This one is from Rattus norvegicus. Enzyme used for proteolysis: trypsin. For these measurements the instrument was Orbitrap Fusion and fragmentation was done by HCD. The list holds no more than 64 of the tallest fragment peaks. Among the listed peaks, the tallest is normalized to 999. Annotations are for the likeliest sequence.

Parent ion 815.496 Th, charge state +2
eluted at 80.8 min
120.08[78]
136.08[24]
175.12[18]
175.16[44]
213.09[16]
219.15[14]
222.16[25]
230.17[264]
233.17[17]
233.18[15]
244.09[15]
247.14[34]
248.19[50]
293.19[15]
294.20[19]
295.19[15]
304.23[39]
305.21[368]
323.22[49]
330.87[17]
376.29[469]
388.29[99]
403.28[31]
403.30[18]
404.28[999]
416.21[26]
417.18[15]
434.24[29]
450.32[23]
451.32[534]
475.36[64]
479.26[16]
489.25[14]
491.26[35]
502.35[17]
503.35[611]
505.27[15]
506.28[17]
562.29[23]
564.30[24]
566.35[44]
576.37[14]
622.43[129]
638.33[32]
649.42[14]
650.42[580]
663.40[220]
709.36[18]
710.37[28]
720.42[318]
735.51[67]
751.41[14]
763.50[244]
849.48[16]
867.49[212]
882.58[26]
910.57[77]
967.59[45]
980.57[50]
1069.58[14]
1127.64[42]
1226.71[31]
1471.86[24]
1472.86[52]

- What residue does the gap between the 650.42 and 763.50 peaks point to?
  The separation is 113.08, consistent with leucine or isoleucine (L/I) at residue mass 113.08.

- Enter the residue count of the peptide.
  Its length is 9 residues.

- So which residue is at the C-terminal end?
  K = lysine.

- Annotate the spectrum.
  404.28	b(1)
503.35	b(2)
650.42	b(3)
451.32	y(1)
376.29	a(1)
305.21	whole tag
720.42	y(4)
763.50	b(4)
663.40	y(3)
867.49	y(5)
622.43	a(3)
120.08	Imm-F
910.57	b(5)
735.51	a(4)
475.36	a(2)
980.57	y(6)
967.59	b(6)
566.35	y(2)
1127.64	y(7)
247.14	int. VF
1226.71	y(8)
882.58	a(5)
213.09	int. PD
849.48	y(5)-H2O
417.18	int. FGPD
219.15	int. VF-CO

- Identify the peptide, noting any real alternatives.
  [+304.2071]-VVFIFGPDK[+304.2071] (very high, 99%)

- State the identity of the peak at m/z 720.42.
  The ion y(4) gives the peak at m/z 720.42; it corresponds to the last 4 residues (GPDK), charge 1+.

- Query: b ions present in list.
  b1, b2, b3, b4, b5 and b6.